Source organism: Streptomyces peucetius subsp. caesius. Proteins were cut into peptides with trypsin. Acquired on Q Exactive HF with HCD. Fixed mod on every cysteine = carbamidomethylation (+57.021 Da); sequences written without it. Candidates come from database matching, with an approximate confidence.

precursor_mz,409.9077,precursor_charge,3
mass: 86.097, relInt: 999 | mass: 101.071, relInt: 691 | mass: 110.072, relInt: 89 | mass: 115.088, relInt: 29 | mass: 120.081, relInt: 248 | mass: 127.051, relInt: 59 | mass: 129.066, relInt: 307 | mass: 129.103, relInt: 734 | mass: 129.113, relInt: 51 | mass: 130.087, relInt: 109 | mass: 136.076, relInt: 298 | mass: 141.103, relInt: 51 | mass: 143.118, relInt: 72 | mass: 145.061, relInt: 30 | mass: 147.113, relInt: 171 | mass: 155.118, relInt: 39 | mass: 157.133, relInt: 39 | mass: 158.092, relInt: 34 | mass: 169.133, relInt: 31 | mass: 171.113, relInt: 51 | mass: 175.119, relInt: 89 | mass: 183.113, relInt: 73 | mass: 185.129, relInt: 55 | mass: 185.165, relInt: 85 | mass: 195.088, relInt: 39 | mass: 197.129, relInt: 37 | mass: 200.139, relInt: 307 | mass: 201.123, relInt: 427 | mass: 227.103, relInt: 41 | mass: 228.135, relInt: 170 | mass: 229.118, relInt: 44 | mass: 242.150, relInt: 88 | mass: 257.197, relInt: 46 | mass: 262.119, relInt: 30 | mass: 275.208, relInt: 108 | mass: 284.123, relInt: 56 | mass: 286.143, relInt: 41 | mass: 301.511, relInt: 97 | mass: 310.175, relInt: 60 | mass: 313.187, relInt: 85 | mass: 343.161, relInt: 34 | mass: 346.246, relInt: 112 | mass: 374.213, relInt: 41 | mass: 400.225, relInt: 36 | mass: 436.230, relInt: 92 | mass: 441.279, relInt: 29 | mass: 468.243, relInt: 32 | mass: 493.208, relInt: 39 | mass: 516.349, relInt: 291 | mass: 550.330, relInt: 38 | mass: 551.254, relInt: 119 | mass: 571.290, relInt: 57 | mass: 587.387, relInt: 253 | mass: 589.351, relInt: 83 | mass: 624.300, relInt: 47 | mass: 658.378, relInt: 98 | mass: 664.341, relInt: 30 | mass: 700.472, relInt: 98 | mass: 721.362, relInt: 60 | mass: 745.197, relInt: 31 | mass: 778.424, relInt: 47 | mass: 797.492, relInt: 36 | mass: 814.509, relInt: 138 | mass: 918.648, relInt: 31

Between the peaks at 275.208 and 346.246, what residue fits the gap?
With a residue mass of 71.037, alanine (A) matches the gap of 71.038.

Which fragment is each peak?
| m/z | ion |
|---|---|
| 86.097 | L/I immonium |
| 101.071 | a2 |
| 129.066 | b2 |
| 129.103 | y1-H2O |
| 130.087 | y1-NH3 |
| 143.118 | internal GI-CO |
| 147.113 | y1 |
| 157.133 | internal LA-CO |
| 158.092 | a3 |
| 171.113 | internal GI |
| 185.129 | internal LA |
| 200.139 | internal AK |
| 201.123 | internal DL-CO |
| 228.135 | internal LN |
| 229.118 | internal DL |
| 242.150 | internal LAG |
| 257.197 | y2-H2O |
| 275.208 | y2 |
| 313.187 | internal AGIA |
| 343.161 | internal DLN |
| 346.246 | y3 |
| 516.349 | y5 |
| 550.330 | y11^2+ |
| 587.387 | y6 |
| 624.300 | b7-NH3 |
| 700.472 | y7 |
| 797.492 | y8-NH3 |
| 814.509 | y8 |

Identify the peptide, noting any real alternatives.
{"GAGDLNLAGIAKK": "near certain"}

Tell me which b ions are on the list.
b2.

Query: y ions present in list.
y1, y2, y3, y5, y6, y7, y8 and y11.

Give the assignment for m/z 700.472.
The peak at m/z 700.472 is y7: the last 7 residues (LAGIAKK), charge 1+.